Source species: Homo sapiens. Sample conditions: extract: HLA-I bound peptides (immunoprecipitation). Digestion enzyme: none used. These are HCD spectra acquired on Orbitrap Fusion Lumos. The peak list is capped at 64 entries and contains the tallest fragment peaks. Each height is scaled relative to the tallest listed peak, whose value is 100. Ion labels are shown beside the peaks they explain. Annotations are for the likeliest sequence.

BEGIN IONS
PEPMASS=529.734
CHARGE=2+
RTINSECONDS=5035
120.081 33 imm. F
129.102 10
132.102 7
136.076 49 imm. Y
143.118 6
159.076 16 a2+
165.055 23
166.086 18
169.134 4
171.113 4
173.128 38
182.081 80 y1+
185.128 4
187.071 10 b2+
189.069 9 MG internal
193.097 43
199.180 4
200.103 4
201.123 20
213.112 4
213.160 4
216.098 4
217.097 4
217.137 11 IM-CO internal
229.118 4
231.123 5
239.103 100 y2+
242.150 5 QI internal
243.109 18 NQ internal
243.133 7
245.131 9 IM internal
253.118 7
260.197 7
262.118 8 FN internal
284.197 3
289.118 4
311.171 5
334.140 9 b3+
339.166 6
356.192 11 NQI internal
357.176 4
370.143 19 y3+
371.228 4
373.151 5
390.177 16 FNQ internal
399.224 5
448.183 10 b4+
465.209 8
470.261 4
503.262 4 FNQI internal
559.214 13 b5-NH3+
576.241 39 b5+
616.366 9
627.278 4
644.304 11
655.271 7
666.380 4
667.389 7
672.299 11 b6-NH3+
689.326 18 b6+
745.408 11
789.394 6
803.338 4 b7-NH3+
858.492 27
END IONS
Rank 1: DAFNQIMGY
Conf.: almost certain
Chemical formula: C47H67N11O15S
Theoretical neutral mass: 1057.4539 Da
Bond coverage: 7 of 8
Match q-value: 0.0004
Taxon: Homo sapiens
Order not shown by the fragments: D1-A2